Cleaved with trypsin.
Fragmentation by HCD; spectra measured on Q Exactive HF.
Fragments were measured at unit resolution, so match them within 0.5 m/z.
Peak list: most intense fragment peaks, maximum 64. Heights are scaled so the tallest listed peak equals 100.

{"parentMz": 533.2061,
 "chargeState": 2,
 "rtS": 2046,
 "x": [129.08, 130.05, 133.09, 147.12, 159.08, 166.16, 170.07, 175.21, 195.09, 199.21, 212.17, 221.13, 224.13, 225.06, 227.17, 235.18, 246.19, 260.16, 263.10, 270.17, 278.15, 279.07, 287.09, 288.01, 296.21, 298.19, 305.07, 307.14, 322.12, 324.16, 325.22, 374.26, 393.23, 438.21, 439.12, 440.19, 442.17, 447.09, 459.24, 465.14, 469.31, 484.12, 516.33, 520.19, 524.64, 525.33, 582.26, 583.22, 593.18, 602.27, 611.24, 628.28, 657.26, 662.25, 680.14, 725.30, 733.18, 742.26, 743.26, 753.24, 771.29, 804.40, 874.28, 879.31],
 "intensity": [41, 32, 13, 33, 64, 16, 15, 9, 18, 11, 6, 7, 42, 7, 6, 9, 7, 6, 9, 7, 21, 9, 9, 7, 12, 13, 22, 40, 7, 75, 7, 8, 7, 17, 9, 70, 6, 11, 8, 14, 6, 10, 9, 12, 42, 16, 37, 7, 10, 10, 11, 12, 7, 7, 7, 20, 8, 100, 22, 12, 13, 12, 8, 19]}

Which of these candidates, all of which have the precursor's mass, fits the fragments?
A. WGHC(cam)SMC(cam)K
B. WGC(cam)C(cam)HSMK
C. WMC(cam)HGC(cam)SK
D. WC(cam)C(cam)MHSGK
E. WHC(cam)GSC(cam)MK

E, peptide WHC(cam)GSC(cam)MK.

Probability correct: 99%
Explained peaks: 129.08 (y(1)-H2O), 147.12 (y(1)), 260.16 (y(2)-H2O), 263.10 (y(4)++), 278.15 (y(2)), 296.21 (a(2)), 324.16 (b(2)), 438.21 (y(3)), 440.19 (y(7)++), 484.12 (b(3)), 524.64 (prec-H2O++), 525.33 (y(4)), 582.26 (y(5)), 583.22 (y(5) 13C), 628.28 (b(5)), 742.26 (y(6)), 743.26 (y(6) 13C), 879.31 (y(7))